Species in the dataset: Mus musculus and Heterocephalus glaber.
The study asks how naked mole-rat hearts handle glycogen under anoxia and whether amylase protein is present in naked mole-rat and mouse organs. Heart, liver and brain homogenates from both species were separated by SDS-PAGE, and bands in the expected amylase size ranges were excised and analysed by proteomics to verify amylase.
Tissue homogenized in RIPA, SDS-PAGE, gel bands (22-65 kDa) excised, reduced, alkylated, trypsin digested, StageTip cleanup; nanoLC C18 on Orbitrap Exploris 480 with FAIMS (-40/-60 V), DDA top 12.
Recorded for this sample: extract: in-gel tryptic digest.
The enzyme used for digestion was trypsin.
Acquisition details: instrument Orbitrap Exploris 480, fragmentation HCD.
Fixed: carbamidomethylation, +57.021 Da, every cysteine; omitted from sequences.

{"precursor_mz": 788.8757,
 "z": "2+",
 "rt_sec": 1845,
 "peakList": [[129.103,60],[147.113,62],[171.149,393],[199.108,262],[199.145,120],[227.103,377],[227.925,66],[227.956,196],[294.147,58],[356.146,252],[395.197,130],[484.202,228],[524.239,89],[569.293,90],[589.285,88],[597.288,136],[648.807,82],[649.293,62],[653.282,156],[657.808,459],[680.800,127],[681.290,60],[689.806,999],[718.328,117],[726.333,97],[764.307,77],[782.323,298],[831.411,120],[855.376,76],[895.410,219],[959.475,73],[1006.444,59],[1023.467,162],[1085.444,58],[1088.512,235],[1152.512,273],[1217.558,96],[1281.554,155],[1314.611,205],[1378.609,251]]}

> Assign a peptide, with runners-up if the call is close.
  VVPEEQLEEETM(ox)K | 99%

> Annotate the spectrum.
129.103 -> y1-H2O, 147.113 -> y1, 171.149 -> a2, 199.108 -> int PE-CO, 199.145 -> b2, 227.103 -> int PE, 294.147 -> y2, 356.146 -> int PEE, 395.197 -> y3, 484.202 -> int PEEQ, 524.239 -> y4, 589.285 -> y5-CH4SO, 597.288 -> int PEEQL, 653.282 -> y5, 657.808 -> y11-CH4SO++, 680.800 -> y11-H2O++, 681.290 -> y11-NH3++, 689.806 -> y11++, 718.328 -> y6-CH4SO, 726.333 -> int PEEQLE, 782.323 -> y6, 831.411 -> y7-CH4SO, 895.410 -> y7, 959.475 -> y8-CH4SO, 1006.444 -> y8-NH3, 1023.467 -> y8, 1088.512 -> y9-CH4SO, 1152.512 -> y9, 1217.558 -> y10-CH4SO, 1281.554 -> y10, 1314.611 -> y11-CH4SO, 1378.609 -> y11

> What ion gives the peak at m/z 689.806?
The ion y11++ accounts for m/z 689.806: the last 11 residues (PEEQLEEETMK), charge 2+.

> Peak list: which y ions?
y1, y2, y3, y4, y5, y6, y7, y8, y9, y10 and y11.

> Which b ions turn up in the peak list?
b2.